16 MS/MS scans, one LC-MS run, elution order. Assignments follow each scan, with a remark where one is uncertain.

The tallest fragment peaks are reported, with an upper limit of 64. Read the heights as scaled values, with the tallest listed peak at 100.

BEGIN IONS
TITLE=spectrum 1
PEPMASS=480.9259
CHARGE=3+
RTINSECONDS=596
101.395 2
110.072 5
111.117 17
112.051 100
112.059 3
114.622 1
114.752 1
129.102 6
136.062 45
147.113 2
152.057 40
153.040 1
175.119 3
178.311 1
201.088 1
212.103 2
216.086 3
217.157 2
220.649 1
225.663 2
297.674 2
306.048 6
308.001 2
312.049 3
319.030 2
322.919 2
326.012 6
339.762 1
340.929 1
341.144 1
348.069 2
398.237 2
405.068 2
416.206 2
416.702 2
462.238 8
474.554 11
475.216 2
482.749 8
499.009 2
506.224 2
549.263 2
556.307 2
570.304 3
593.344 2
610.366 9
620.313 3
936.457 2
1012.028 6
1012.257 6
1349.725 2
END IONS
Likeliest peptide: KRPIDPNASPM[Oxidation]AK
Confidence: 90%
Formula: C61H105N19O19S
Observed mass: 1439.756 Da
Interpreted peaks:
y1: 147.113
y4: 462.238
y5: 549.263
y6: 620.313
y8++: 416.206
b5: 610.366
y1-H2O: 129.102
y4-CH4SO: 398.237
y6-CH4SO: 556.307
b5-NH3: 593.344

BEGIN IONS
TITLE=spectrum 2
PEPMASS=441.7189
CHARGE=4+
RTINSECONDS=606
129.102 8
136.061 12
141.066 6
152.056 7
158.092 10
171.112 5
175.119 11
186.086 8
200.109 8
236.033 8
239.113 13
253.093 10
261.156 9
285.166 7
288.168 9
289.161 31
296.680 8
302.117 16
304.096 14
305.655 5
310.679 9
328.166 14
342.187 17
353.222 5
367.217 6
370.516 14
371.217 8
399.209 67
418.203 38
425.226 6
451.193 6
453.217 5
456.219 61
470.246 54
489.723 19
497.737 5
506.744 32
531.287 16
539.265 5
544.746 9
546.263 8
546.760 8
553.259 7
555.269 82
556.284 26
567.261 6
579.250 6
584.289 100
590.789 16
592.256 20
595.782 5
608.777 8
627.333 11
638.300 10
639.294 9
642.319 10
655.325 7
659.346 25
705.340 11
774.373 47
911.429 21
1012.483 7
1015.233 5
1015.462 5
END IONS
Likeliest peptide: RQGGANAPTHDQIENR
Confidence: 99%
Formula: C70H114N28O26
Observed mass: 1762.846 Da
Interpreted peaks:
y1: 175.119
y2: 289.161
y3: 418.203
y4: 531.287
y5: 659.346
y6: 774.373
y7: 911.429
y7++: 456.219
y8: 1012.483
y8++: 506.744
y9++: 555.269
y9+++: 370.516
y10++: 590.789
b2: 285.166
b3: 342.187
b4: 399.209
b4++: 200.109
b5: 470.246
b6: 584.289
b7: 655.325
b7++: 328.166
b11++: 553.259
y1-NH3: 158.092
y5-NH3: 642.319
y8-H2O++: 497.737
y9-H2O++: 546.263
y9-NH3++: 546.760
y11-NH3++: 639.294
b5-NH3: 453.217
b6-NH3: 567.261
b7-NH3: 638.300
b11-NH3++: 544.746
b12-NH3++: 608.777
a4: 371.217
a7: 627.333
int(QG): 186.086
int(TH): 239.113
int(HD): 253.093
int(PTHD): 451.193
int(PTHDQ): 579.250

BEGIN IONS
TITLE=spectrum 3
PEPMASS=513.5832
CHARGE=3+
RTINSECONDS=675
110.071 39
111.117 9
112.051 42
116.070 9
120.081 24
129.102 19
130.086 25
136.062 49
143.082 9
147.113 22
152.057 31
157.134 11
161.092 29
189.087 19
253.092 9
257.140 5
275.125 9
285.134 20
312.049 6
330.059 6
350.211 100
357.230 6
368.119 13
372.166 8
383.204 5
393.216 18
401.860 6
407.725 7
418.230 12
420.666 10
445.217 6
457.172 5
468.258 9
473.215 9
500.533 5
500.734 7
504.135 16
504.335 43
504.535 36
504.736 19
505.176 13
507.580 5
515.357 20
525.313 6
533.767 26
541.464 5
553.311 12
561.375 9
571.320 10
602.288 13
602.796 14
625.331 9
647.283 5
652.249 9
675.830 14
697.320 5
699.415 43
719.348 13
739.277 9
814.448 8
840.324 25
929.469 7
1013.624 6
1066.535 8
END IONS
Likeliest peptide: TSFHHDDPERAVK
Confidence: 99%
Formula: C66H99N21O22
Observed mass: 1537.728 Da
Interpreted peaks:
y1: 147.113
y6: 699.415
y6++: 350.211
y7: 814.448
y7++: 407.725
y8: 929.469
y9: 1066.535
y9++: 533.767
y11++: 675.830
y12++: 719.348
b2: 189.087
b4: 473.215
b7: 840.324
b7++: 420.666
b11++: 647.283
y1-H2O: 129.102
y1-NH3: 130.086
a2: 161.092
a4: 445.217
precursor-H2O+++: 507.580
int(HD): 253.092
int(FH-CO): 257.140
int(HH): 275.125
int(FH): 285.134
int(HDD): 368.119
int(SFH): 372.166
int(PER): 383.204
int(HHDD): 505.176
int(PERAV): 553.311
imm. H: 110.071
imm. F: 120.081

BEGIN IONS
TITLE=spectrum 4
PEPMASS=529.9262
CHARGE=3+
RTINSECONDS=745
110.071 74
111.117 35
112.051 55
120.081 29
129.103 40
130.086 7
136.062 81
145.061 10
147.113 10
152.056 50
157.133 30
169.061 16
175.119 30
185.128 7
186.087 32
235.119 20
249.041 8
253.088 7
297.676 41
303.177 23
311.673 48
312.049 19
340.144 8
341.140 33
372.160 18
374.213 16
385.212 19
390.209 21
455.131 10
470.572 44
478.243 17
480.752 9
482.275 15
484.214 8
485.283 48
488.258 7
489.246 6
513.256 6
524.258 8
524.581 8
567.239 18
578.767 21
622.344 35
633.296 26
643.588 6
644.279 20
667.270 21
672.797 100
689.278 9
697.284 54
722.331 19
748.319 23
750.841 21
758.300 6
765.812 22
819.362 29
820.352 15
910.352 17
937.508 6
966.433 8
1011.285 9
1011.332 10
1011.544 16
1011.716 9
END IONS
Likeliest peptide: RVTAGHFADNEASGR
Confidence: 99%
Formula: C65H102N24O23
Observed mass: 1586.757 Da
Interpreted peaks:
y1: 175.119
y4: 390.209
y6: 633.296
y7: 748.319
y8: 819.362
y9: 966.433
b5: 485.283
b6: 622.344
b6++: 311.673
b7++: 385.212
b9++: 478.243
b2-NH3++: 120.081
precursor-NH3+++: 524.258
imm. H: 110.071

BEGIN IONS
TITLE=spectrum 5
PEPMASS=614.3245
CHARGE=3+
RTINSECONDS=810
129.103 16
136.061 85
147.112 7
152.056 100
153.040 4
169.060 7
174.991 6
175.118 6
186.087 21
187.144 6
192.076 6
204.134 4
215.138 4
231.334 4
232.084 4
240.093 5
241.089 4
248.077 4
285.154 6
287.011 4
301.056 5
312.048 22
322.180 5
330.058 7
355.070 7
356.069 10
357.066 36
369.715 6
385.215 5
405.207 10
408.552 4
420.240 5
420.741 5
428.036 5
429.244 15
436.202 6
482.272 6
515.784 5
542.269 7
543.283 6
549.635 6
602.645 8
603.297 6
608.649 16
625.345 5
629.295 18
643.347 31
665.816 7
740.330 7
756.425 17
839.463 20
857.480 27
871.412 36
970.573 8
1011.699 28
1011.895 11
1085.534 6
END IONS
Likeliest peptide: TRVGQTLTINQSHGGSGK
Confidence: 99%
Formula: C75H129N27O27
Observed mass: 1839.952 Da
Interpreted peaks:
y1: 147.112
y2: 204.134
y5: 405.207
y6: 542.269
y7: 629.295
y9: 871.412
y9++: 436.202
y11: 1085.534
b6: 643.347
b6++: 322.180
b7: 756.425
b8: 857.480
b8++: 429.244
b9: 970.573
y1-H2O: 129.103
y8-NH3: 740.330
b6-H2O: 625.345
b7-H2O++: 369.715
b8-H2O: 839.463
b8-H2O++: 420.240
precursor-NH3+++: 608.649
int(VGQ): 285.154
b8-H2O++ M+1: 420.741

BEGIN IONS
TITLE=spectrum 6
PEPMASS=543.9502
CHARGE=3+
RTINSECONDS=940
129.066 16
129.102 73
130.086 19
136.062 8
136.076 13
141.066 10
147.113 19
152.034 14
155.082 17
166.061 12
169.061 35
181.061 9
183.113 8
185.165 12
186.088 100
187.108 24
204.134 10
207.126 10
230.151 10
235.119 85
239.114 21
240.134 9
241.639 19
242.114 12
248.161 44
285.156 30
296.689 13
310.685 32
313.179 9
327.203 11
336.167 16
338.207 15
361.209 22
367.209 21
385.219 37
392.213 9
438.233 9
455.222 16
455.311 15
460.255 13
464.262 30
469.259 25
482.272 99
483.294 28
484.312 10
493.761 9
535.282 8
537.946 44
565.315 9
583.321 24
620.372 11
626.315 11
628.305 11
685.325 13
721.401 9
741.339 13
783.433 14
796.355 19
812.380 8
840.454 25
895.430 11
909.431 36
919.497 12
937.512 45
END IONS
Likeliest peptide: RINVHTPADYATSGK
Confidence: 99%
Formula: C70H112N22O23
Observed mass: 1628.829 Da
Interpreted peaks:
y1: 147.113
y2: 204.134
y4: 392.213
y6: 626.315
y7: 741.339
y8: 812.380
y9: 909.431
y9++: 455.222
b5++: 310.685
b6++: 361.209
y1-H2O: 129.102
y1-NH3: 130.086
y2-NH3: 187.108
b3-NH3: 367.209
b9-H2O++: 493.761
precursor-H2O+++: 537.946
int(INV): 327.203
int(HTP): 336.167
int(INVH): 464.262
imm. Y: 136.076

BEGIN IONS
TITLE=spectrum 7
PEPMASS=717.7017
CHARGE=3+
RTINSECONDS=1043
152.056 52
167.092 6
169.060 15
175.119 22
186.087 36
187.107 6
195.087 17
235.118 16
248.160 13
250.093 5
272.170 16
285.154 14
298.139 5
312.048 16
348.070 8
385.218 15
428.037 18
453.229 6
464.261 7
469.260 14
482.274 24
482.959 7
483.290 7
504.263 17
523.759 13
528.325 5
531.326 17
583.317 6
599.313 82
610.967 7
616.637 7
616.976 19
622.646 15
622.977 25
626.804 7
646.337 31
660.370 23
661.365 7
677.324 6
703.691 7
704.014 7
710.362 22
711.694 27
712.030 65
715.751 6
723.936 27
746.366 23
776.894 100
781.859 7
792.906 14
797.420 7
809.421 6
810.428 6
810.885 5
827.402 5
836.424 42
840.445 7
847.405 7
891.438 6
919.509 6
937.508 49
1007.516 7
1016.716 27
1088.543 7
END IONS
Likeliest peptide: VDRIDHGNRALEDEALTAR
Confidence: 90%
Formula: C88H147N31O32
Observed mass: 2150.083 Da
Interpreted peaks:
y1: 175.119
y5: 531.326
y6: 660.370
y10: 1088.543
y14++: 776.894
y17+++: 646.337
b5: 599.313
b13++: 746.366
b14++: 810.885
b9-NH3++: 523.759
a2: 187.107
precursor-H2O+++: 711.694
precursor-NH3+++: 712.030
int(DRI): 385.218

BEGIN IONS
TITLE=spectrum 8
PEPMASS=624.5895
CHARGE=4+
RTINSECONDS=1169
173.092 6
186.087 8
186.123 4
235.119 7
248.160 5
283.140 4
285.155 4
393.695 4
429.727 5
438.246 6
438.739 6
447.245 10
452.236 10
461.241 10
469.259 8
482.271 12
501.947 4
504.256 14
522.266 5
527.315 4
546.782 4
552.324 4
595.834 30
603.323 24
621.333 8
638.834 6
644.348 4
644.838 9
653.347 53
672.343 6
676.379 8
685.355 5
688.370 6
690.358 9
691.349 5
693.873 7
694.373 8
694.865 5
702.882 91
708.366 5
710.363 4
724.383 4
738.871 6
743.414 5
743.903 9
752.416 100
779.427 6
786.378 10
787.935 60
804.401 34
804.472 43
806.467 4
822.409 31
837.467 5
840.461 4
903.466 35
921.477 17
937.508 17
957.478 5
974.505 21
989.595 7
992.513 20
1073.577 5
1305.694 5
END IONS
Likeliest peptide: EAALHVSNVAVVDSNGKPTRVGFK
Confidence: 99%
Formula: C109H179N33O34
Observed mass: 2494.329 Da
Interpreted peaks:
y7: 804.472
y9: 989.595
y10++: 552.324
y13++: 702.882
y14++: 752.416
y14+++: 501.947
y15++: 787.935
y16++: 837.467
b5: 522.266
b6: 621.333
b7: 708.366
b8: 822.409
b9: 921.477
b9++: 461.241
b10: 992.513
b12++: 595.834
b13++: 653.347
y13-H2O++: 693.873
y13-NH3++: 694.373
y14-H2O++: 743.414
y14-NH3++: 743.903
y15-NH3++: 779.427
b5-H2O: 504.256
b6-H2O: 603.323
b7-H2O: 690.358
b8-H2O: 804.401
b9-H2O: 903.466
b9-H2O++: 452.236
b10-H2O: 974.505
b11-H2O: 1073.577
a2: 173.092
int(GK): 186.123
int(NVA): 285.155

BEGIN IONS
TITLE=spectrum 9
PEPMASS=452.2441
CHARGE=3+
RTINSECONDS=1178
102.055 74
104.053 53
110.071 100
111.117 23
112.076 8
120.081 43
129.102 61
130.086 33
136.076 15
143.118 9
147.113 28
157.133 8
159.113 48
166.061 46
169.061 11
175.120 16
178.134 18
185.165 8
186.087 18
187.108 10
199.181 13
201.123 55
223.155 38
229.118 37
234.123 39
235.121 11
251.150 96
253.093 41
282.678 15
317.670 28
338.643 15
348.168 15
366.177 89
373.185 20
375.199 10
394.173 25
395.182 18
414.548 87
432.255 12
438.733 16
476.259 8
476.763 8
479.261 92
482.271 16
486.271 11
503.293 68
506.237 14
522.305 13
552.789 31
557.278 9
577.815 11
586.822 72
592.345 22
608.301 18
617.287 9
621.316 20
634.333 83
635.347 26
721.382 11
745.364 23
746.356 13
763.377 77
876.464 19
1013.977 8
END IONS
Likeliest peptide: LHDLIEMAREK
Confidence: 99%
Formula: C58H99N17O18S
Observed mass: 1353.710 Da
Interpreted peaks:
y1: 147.113
y3: 432.255
y4: 503.293
y5: 634.333
y5++: 317.670
y6: 763.377
y7: 876.464
y7++: 438.733
y9++: 552.789
y10++: 621.316
y10+++: 414.548
b2: 251.150
b3: 366.177
b4: 479.261
b5: 592.345
b6: 721.382
y1-H2O: 129.102
y1-NH3: 130.086
y4-NH3: 486.271
y6-H2O: 745.364
y6-NH3: 746.356
y6-H2O++: 373.185
b3-H2O: 348.168
a2: 223.155
int(DL-CO): 201.123
int(DL): 229.118
int(HD): 253.093
imm. E: 102.055
imm. M: 104.053
imm. H: 110.071

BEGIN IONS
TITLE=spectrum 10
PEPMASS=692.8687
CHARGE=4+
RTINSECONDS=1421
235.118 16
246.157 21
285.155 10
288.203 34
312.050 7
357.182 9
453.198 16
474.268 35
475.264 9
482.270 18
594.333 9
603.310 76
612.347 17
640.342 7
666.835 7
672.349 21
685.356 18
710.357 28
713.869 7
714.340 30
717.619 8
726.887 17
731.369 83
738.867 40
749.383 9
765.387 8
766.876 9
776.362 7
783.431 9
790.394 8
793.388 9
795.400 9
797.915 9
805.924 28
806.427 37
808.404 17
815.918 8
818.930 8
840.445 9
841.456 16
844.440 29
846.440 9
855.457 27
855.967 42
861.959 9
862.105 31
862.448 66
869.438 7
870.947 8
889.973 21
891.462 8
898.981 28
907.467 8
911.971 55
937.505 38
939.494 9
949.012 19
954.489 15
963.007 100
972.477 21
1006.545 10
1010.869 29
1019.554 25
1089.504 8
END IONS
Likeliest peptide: AILEEARAEQRTELVSQLQEGEIR
Confidence: 90%
Formula: C116H198N36O42
Observed mass: 2767.446 Da
Interpreted peaks:
y2: 288.203
y4: 474.268
y5: 603.310
y6: 731.369
y7: 844.440
y22+++: 862.105
b7: 783.431
b13++: 749.383
b14++: 805.924
b15++: 855.457
b16++: 898.981
b17++: 963.007
b18++: 1019.554
y6-NH3: 714.340
y6-H2O++: 357.182
y8-H2O: 954.489
b16-H2O++: 889.973
b14++ M+1: 806.427

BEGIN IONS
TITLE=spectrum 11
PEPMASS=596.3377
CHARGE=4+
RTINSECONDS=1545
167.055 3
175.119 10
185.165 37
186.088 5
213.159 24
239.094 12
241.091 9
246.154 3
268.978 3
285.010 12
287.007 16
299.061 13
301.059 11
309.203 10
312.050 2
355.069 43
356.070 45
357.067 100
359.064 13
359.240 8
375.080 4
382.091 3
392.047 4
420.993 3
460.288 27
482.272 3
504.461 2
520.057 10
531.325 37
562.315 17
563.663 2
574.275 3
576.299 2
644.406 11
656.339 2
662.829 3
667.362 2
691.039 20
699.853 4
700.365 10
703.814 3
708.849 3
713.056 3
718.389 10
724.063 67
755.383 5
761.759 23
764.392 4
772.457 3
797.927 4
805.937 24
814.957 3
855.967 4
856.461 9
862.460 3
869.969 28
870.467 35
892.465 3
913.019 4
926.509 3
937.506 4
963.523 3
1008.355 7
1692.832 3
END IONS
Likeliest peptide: VLVASLDTRRPAAMEQLATLAR
Confidence: 99%
Formula: C102H180N32O31S
Observed mass: 2381.322 Da
Interpreted peaks:
y1: 175.119
y2: 246.154
y3: 359.240
y4: 460.288
y5: 531.325
y6: 644.406
y15+++: 562.315
y18+++: 667.362
y19+++: 691.039
y20+++: 724.063
y21+++: 761.759
b2: 213.159
b15++: 805.937
b16++: 869.969
b17++: 926.509
a2: 185.165
b16++ M+1: 870.467

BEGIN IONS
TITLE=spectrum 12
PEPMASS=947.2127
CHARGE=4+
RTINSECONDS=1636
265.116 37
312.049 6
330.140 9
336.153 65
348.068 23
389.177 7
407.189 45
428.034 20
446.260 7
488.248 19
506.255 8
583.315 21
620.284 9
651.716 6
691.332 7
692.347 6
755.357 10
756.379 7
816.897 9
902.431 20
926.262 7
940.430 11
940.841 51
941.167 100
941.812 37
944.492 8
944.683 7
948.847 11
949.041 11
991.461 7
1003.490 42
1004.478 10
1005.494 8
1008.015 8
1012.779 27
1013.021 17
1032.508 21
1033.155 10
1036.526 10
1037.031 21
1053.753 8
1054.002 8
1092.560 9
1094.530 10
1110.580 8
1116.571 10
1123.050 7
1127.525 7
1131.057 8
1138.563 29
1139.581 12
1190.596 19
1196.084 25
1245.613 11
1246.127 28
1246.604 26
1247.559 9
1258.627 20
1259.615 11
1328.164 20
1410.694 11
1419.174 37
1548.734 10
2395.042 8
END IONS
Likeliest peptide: TYAAVNASGNPSYVDGFGPRLPGYSQLTFGDHDAIK
Confidence: 90%
Formula: C170H249N45O54
Observed mass: 3784.822 Da
Interpreted peaks:
y4: 446.260
y5: 583.315
y7: 755.357
y8: 902.431
y9: 1003.490
y10: 1116.571
y18++: 1008.015
y19++: 1036.526
y21++: 1138.563
y22++: 1196.084
y23++: 1245.613
y26++: 1419.174
y29+++: 1032.508
b2: 265.116
b3: 336.153
b4: 407.189
b5: 506.255
b7: 691.332
y26-NH3++: 1410.694
b4-H2O: 389.177
b5-H2O: 488.248
int(NASG): 330.140
y19++ M+1: 1037.031

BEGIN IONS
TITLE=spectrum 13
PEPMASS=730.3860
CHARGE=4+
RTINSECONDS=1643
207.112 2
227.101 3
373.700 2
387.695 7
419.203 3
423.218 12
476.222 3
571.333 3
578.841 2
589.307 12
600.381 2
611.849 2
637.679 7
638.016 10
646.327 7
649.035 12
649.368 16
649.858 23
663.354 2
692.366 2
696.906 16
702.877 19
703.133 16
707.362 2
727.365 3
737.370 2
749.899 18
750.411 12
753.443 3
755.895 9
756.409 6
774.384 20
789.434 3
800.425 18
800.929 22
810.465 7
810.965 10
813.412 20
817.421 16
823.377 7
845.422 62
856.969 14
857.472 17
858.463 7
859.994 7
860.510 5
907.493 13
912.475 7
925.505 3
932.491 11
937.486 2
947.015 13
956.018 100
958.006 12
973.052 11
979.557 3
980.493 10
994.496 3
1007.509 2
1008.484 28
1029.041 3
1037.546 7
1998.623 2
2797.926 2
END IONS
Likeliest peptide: RFDGIGQAYPTLTPERLAPMETLSVR
Confidence: 90%
Formula: C129H208N36O39S
Observed mass: 2917.515 Da
Interpreted peaks:
y8: 932.491
y13++: 749.899
y14++: 800.425
y15++: 856.969
y16++: 907.493
y17++: 956.018
y17+++: 637.679
y18++: 1037.546
b3: 419.203
b4: 476.222
b5: 589.307
b6: 646.327
b7: 774.384
b7++: 387.695
b8: 845.422
b8++: 423.218
b9: 1008.484
y7-H2O: 817.421
y12-H2O++: 692.366
y17-H2O++: 947.015
y18-NH3++: 1029.041
a9: 980.493
int(PE): 227.101
y17+++ M+1: 638.016
y14++ M+1: 800.929
y15++ M+1: 857.472

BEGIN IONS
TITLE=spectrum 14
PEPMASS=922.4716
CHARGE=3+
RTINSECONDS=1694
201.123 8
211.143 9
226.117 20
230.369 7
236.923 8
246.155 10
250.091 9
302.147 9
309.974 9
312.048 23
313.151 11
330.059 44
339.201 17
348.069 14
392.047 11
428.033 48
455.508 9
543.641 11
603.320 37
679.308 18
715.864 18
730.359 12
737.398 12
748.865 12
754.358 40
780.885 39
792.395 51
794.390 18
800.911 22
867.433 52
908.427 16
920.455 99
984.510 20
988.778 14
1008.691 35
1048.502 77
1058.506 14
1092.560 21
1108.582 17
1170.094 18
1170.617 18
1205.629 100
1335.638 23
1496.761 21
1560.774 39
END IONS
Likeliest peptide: LPGFSDIHPLQPQSTVQGALELM[Oxidation]DR
Confidence: 90%
Formula: C121H193N33O39S
Observed mass: 2764.393 Da
Interpreted peaks:
y5: 679.308
y6: 792.395
y8: 920.455
y9: 1048.502
y12: 1335.638
y14: 1560.774
y14++: 780.885
b2: 211.143
b8: 867.433
b11: 1205.629
b11++: 603.320
b13++: 715.864
b21++: 1108.582
y9-CH4SO: 984.510
y14-CH4SO: 1496.761
b15-H2O++: 800.911
int(TV): 201.123
int(QP): 226.117
int(PGF): 302.147
int(PQS): 313.151
int(PLQ): 339.201

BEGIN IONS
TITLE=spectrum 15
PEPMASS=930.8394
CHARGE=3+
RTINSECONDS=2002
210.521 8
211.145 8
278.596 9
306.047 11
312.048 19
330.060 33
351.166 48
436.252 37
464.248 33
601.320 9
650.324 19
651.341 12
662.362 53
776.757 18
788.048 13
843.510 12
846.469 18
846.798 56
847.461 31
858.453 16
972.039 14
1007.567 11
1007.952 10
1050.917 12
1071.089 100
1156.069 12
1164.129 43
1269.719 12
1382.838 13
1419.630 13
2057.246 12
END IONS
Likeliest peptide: [Gln->pyro-Glu]-QAAPLWGAALIKDEVTRLPDAPGVYR
Confidence: 60%
Competing matches: other, probability 40%
Observed mass: 2789.496 Da
Interpreted peaks:
y6: 662.362
y15++: 858.453
y20++: 1071.089
y21++: 1164.129
y23+++: 846.469
b4: 351.166
b5: 464.248
b6: 650.324
b19++: 1007.567
b13-NH3++: 651.341
a5: 436.252
int(PL): 211.145

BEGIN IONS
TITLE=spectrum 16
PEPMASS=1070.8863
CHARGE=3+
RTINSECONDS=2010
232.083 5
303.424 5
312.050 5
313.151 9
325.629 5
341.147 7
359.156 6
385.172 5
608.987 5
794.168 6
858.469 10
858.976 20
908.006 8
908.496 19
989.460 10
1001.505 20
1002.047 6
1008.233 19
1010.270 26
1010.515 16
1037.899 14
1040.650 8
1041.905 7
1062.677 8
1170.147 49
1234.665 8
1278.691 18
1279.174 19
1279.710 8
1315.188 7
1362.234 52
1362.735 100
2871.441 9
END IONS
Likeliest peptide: ETGAEPASEPQIWVGPALRPMLPLYAFNR
Confidence: 60%
Competing matches: other, probability 40%
Observed mass: 3209.637 Da
Interpreted peaks:
y15++: 858.469
y16++: 908.006
y20++: 1170.147
y21++: 1234.665
y24++: 1362.234
b4: 359.156
b4-H2O: 341.147
int(EPAS): 385.172
y24++ M+1: 1362.735

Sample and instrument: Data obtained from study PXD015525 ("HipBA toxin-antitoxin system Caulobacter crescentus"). The sample derives from Caulobacter vibrioides NA1000. The study examines three hipBA toxin-antitoxin modules in Caulobacter crescentus and their role in antibiotic persistence and phosphorylation of aminoacyl-tRNA synthetases. These runs are an initial phosphoproteome of unstressed wild-type NA1000 in exponential growth, analysed as strong cation exchange fractions enriched for phosphopeptides. Cells lysed by pressure disruption, TCA/acetone protein precipitation, Lys-C/trypsin digestion, SCX fractionation, Fe-IMAC phosphopeptide enrichment; nano-LC C18 reversed phase, Q Exactive data-dependent MS/MS, positive mode. Experimental condition: strain: NA1000; material: cells; genotype: wild type; time: exponential phase; medium: PYE; extract: SCX fraction, IMAC phosphopeptide enrichment. Digest: trypsin. The measurements used Q Exactive as the mass spectrometer and HCD for fragmentation.